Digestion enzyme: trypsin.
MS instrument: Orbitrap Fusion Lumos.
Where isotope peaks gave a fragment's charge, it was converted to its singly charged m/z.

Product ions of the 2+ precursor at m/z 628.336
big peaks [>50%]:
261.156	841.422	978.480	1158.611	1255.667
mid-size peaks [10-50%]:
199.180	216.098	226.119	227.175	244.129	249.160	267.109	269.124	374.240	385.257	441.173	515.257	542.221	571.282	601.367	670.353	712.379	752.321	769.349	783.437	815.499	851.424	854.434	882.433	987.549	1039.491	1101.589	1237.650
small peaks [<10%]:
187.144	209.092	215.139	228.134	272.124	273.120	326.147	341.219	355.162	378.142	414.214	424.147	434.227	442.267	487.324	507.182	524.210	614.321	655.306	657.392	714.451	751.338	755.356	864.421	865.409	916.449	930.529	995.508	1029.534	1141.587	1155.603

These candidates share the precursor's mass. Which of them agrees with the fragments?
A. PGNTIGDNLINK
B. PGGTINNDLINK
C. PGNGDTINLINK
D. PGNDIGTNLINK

C

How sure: confident
Peak identities:
187.144 → int(TI-CO)
199.180 → int(LI-CO)
215.139 → int(TI)
227.175 → int(LI)
228.134 → int(IN)
244.129 → y2-NH3+
261.156 → y2+
269.124 → b3+
326.147 → b4+
341.219 → int(INL)
374.240 → y3+
424.147 → b5-NH3+
441.173 → b5+
442.267 → int(TINL)
487.324 → y4+
524.210 → b6-H2O+
542.221 → b6+
601.367 → y5+
655.306 → b7+
714.451 → y6+
751.338 → b8-H2O+
752.321 → b8-NH3+
769.349 → b8+
815.499 → y7+
854.434 → a9+
864.421 → b9-H2O+
865.409 → b9-NH3+
882.433 → b9+
930.529 → y8+
987.549 → y9+
995.508 → b10+
1101.589 → y10+
1141.587 → y11-NH3+
1158.611 → y11+
1255.667 → precursor+